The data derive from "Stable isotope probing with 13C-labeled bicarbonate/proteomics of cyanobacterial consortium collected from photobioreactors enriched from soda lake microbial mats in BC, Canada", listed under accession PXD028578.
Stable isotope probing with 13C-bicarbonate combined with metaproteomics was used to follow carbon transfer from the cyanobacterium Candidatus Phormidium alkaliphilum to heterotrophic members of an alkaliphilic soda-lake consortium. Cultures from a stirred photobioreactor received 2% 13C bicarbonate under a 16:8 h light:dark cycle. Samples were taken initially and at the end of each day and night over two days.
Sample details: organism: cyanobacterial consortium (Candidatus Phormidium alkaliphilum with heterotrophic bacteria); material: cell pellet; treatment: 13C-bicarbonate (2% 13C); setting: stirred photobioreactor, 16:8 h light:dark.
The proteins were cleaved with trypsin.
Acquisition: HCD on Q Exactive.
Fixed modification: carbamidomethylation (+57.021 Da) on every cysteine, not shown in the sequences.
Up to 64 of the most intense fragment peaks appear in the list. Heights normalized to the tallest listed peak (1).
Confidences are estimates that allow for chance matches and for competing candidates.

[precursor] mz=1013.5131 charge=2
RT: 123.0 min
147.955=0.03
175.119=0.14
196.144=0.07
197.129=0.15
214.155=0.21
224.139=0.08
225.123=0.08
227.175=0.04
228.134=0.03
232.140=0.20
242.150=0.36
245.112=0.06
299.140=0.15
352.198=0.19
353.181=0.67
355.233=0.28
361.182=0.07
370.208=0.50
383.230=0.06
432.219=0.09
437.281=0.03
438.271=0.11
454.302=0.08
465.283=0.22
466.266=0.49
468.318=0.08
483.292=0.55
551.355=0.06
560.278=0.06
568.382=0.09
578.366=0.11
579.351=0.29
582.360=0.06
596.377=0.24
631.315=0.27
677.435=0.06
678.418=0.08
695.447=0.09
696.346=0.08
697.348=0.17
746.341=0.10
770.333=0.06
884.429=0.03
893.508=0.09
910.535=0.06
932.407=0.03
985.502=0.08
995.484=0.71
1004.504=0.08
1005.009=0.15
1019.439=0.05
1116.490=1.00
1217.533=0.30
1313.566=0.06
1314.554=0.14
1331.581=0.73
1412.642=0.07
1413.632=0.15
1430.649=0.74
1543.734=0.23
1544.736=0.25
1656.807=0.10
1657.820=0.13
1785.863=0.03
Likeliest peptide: QIQLIVNTPSGEDAQAEGR
Posterior probability: 0.99
Runners-up: nothing close
Monoisotopic mass: 2025.0127 Da
Error: -0.5 ppm
Matched intensity: 84%
Cleavages seen: 16 of 18
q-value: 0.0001
Measured neutral mass: 2025.012 Da
Ions assigned: 175.12 -> y1, 214.16 -> a2, 224.14 -> b2-18, 225.12 -> b2-17, 227.18 -> LI internal, 232.14 -> y2, 242.15 -> b2, 352.20 -> b3-18, 353.18 -> b3-17, 355.23 -> IQL internal, 361.18 -> y3, 370.21 -> b3, 432.22 -> y4, 454.30 -> QLIV internal, 465.28 -> b4-18, 466.27 -> b4-17, 468.32 -> IQLI internal, 483.29 -> b4, 560.28 -> y5, 568.38 -> a5, 578.37 -> b5-18, 579.35 -> b5-17, 596.38 -> b5, 631.32 -> y6, 677.44 -> b6-18, 678.42 -> b6-17, 695.45 -> b6, 746.34 -> y7, 884.43 -> y17-17^2, 893.51 -> b8-17, 910.54 -> b8, 932.41 -> y9, 1004.50 -> precursor-18^2, 1005.01 -> precursor-18^2+i, 1019.44 -> y10, 1116.49 -> y11, 1217.53 -> y12, 1313.57 -> y13-18, 1314.55 -> y13-17, 1331.58 -> y13, 1412.64 -> y14-18, 1413.63 -> y14-17, 1430.65 -> y14, 1543.73 -> y15, 1544.74 -> y15+i, 1656.81 -> y16, 1657.82 -> y16+i